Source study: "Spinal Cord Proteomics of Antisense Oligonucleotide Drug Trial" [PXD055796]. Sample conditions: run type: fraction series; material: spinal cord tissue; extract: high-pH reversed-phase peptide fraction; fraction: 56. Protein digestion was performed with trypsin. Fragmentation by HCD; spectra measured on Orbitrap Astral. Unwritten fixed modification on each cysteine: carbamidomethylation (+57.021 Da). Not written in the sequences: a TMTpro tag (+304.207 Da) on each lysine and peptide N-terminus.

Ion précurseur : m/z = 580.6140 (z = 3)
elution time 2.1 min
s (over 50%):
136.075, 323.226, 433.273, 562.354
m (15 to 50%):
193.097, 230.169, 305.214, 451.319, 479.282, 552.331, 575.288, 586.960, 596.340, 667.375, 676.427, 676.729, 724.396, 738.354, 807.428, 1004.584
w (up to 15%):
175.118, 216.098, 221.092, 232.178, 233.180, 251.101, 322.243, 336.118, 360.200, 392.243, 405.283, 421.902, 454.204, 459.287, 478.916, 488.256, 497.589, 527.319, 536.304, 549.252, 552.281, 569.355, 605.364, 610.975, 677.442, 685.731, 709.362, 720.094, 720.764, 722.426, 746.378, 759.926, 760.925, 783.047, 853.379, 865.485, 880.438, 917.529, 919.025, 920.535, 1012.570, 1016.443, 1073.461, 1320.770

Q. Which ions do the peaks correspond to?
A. 136.08 is Imm-Y | 175.12 is y1 | 305.21 is intact tag | 336.12 is internal GYD | 360.20 is y3 | 405.28 is a1 | 433.27 is b1 | 488.26 is y4 | 575.29 is y5 | 596.34 is b2 | 667.38 is b3 | 724.40 is b4 | 738.35 is y6 | 853.38 is y7 | 1016.44 is y8 | 1073.46 is y9

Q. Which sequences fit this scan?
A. QYAGYDYSQQGR
Chance of being right: 99%
Next best: none close

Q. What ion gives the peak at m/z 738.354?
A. What appears at m/z 738.354 is y6, namely the last 6 residues (YSQQGR), charge 1+.

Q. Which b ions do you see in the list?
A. b1, b2, b3 and b4.